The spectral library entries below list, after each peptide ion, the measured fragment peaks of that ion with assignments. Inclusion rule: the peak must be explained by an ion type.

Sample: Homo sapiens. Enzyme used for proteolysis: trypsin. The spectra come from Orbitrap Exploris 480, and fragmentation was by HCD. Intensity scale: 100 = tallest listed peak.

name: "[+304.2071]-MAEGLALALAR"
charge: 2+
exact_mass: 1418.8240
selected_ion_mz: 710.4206
mz: [984.59, 877.48, 806.44, 784.51, 693.36, 614.40, 507.29, 436.26, 408.26, 359.24, 305.21, 258.11, 246.16, 229.13, 175.12, 158.09, 112.09]
I: [16.29, 26.52, 16.43, 29.77, 25.48, 8.73, 11.53, 19.84, 8.82, 9.76, 65.91, 11.60, 13.40, 17.65, 100.00, 24.33, 14.06]
annotation: ["y10", "b6", "b5", "y8", "b4", "y6", "b2", "b1", "a1", "y3", "cleaved tag", "AEG internal", "y2", "y2-NH3", "y1", "y1-NH3", "immonium R-NH3"]
How sure: almost certain, 99%

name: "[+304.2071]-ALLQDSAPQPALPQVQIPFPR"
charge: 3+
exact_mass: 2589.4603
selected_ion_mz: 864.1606
mz: [1363.80, 1362.79, 1081.61, 1003.57, 985.56, 975.58, 932.54, 856.51, 845.50, 730.48, 602.42, 541.31, 516.29, 489.34, 453.25, 376.25, 348.26, 305.21, 175.12, 120.08]
I: [38.15, 36.65, 87.89, 33.61, 19.00, 17.08, 30.11, 11.56, 31.66, 11.55, 64.41, 14.62, 24.23, 57.58, 10.04, 40.13, 15.66, 52.58, 28.70, 100.00]
annotation: ["y12 iso1", "y12", "y9", "b7", "b7-H2O", "a7", "b6", "y7", "b5", "b4", "b3", "y9^2", "y4", "b2", "PQVQ internal", "b1", "a1", "cleaved tag", "y1", "immonium F"]
How sure: almost certain, 99%

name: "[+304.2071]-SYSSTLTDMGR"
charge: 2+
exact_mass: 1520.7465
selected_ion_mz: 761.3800
mz: [1159.58, 1130.51, 830.42, 812.41, 392.25, 363.18, 346.15, 305.21, 232.14, 215.11, 175.12, 158.09, 136.08, 112.09]
I: [7.75, 7.30, 6.31, 7.17, 6.01, 100.00, 6.49, 31.60, 11.89, 11.64, 54.08, 14.98, 18.80, 9.42]
annotation: ["b8", "y10", "b5", "b5-H2O", "b1", "y3", "y3-NH3", "cleaved tag", "y2", "y2-NH3", "y1", "y1-NH3", "immonium Y", "immonium R-NH3"]
How sure: almost certain, 99%

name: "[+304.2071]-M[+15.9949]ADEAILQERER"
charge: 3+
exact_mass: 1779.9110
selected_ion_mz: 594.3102
mz: [1312.65, 1241.62, 1126.59, 997.54, 926.50, 887.48, 838.39, 830.45, 813.42, 774.40, 767.36, 717.36, 703.36, 700.34, 589.31, 572.98, 572.31, 572.28, 543.25, 507.79, 460.26, 452.25, 443.24, 316.11, 305.21, 304.16, 230.64, 175.12, 158.09, 112.09]
I: [12.77, 14.11, 13.55, 15.38, 25.50, 12.54, 15.33, 15.94, 69.21, 35.02, 14.15, 13.82, 34.42, 42.58, 9.36, 36.53, 67.44, 16.63, 11.50, 19.37, 10.89, 11.84, 9.71, 12.60, 43.95, 14.78, 19.74, 100.00, 17.82, 28.07]
annotation: ["y11-NH3", "y10-NH3", "y9-NH3", "y8-NH3", "y7-NH3", "b6-CH4SO", "b5", "y6", "y6-NH3", "b5-CH4SO", "b4", "y5", "b4-CH4SO", "y5-NH3", "y4", "prec-CH4SO^3", "y9^2", "y4-NH3", "QERE internal", "y8^2", "y3", "b1", "y3-NH3", "ADE internal", "cleaved tag", "y2", "y3^2", "y1", "y1-NH3", "immonium R-NH3"]
How sure: almost certain, 99%